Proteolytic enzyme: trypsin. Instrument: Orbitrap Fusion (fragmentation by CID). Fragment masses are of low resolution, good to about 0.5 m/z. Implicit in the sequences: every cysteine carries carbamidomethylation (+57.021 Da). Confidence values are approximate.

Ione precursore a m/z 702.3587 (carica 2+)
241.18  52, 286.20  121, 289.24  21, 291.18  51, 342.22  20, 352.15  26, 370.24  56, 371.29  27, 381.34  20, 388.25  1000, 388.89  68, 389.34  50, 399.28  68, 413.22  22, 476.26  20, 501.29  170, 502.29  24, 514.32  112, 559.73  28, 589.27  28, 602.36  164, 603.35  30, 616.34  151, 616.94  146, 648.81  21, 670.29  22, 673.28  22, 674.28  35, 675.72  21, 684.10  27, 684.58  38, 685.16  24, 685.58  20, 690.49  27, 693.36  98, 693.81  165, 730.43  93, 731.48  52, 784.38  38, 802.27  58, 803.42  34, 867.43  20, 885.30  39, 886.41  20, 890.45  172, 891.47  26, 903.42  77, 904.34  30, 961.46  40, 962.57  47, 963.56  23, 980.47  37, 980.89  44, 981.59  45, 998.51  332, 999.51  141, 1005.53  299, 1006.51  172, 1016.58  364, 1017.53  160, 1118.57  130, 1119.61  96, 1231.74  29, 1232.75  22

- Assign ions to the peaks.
  y3: 291.18
y4: 388.25
y5: 501.29
y6: 602.36
y8: 730.43
y9: 890.45
y10: 1005.53
y11: 1118.57
y12: 1231.74
y12^2+: 616.34
b3: 286.20
b4: 399.28
b5: 514.32
b6: 674.28
b8: 802.27
b9: 903.42
b10: 1016.58
y4-H2O: 370.24
b4-H2O: 381.34
b8-H2O: 784.38
b10-H2O: 998.51
precursor-H2O^2+: 693.36
y5 isotope: 502.29
y6 isotope: 603.35
b8 isotope: 803.42
y9 isotope: 891.47
b9 isotope: 904.34
b10-H2O isotope: 999.51
y10 isotope: 1006.51
b10 isotope: 1017.53
y11 isotope: 1119.61
y12 isotope: 1232.75

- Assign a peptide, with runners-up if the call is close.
  TALLDCGATLPSGK
Confidence in the match: secure, 99%
Runners-up: none close

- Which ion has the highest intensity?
  Peak at m/z 388.25, assigned y4: the last 4 residues (PSGK), charge 1+.